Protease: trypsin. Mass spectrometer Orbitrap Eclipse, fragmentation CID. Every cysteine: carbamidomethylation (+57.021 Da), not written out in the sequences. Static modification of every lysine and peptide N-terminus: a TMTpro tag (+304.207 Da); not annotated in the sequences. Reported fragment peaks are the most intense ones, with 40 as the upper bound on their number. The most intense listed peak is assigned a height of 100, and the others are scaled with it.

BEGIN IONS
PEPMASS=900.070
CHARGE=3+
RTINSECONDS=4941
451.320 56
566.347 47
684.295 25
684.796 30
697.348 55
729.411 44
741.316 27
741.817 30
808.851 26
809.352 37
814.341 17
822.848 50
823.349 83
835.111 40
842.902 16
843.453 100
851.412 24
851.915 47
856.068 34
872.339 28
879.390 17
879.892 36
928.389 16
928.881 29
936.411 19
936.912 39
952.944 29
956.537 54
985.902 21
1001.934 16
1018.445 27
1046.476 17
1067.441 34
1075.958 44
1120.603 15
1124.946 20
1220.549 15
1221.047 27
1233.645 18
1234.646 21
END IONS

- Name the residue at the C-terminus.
  Lysine [K].

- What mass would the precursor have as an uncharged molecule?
  Neutral mass = 3 × (m/z − 1.00728) = 2697.188 Da.

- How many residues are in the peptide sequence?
  It contains 16 residues.

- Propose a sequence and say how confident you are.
  YNDSDFS[Phospho]HDNYINYDK (95%)

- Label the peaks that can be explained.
  451.320	y1
566.347	y2
684.295	b9-H3PO4++
684.796	b9-H3PO4++ isotope
697.348	b3
729.411	y3
741.316	b10-H3PO4++
741.817	b10-H3PO4++ isotope
822.848	b11-H3PO4++
823.349	b11-H3PO4++ isotope
843.453	y4
851.412	y11-H3PO4++
851.915	y11-H3PO4++ isotope
879.390	b12-H3PO4++
936.411	b13-H3PO4++
936.912	b13-H3PO4++ isotope
956.537	y5
1046.476	b6
1233.645	y7
1234.646	y7 isotope

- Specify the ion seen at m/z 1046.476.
  It is b6 at m/z 1046.476: the first 6 residues (YNDSDF), charge 1+.

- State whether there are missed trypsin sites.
  Missed cleavages: none.

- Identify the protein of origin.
  Uncharacterized protein (PF3D7_1121100, Q8IIF6), residues 551 to 566.

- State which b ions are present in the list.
  b3 and b6.